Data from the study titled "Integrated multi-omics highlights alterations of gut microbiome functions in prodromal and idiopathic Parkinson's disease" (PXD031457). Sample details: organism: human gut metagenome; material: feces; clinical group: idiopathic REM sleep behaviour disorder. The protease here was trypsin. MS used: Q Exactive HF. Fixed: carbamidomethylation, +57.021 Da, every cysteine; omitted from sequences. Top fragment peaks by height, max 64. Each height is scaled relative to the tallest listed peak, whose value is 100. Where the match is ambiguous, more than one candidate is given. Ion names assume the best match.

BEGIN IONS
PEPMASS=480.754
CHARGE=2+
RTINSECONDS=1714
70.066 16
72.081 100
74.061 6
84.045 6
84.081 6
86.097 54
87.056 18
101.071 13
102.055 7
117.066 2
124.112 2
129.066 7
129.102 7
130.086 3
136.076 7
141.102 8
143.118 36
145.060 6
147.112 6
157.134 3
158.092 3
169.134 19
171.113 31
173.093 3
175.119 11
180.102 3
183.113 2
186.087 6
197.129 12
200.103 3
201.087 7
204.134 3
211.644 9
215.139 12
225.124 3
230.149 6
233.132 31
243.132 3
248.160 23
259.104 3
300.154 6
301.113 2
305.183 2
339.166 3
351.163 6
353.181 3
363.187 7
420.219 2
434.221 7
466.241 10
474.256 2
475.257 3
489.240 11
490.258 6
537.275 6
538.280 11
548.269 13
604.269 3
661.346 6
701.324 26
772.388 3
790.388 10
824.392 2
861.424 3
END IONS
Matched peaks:
y1 147.112
y2 248.160
y3 363.187
y4 434.221
y5 548.269
y6 661.346
y7 790.388
y8 861.424
b2 171.113
b3 300.154
y1-H2O 129.102
y1-NH3 130.086
y2-H2O 230.149
y7-H2O 772.388
a2 143.118
internal NA-CO 158.092
internal AE-CO 173.093
internal NA 186.087
internal AE 201.087
internal EI-CO 215.139
internal EI-H2O 225.124
internal EI 243.132
internal NAD 301.113
imm(V) 72.081
imm(T) 74.061
imm(E-H2O) 84.045
imm(K-NH3) 84.081
imm(L/I) 86.097
imm(N) 87.056
imm(E) 102.055
Assignment: VAEINADTK (prob. 0.99)
Modifications: none | Formula: C40H69N11O16 | Calculated mass: 959.4924 Da | Bonds covered: 8 of 8 | Measured neutral mass: 959.493 Da | Stretches of unproven order: none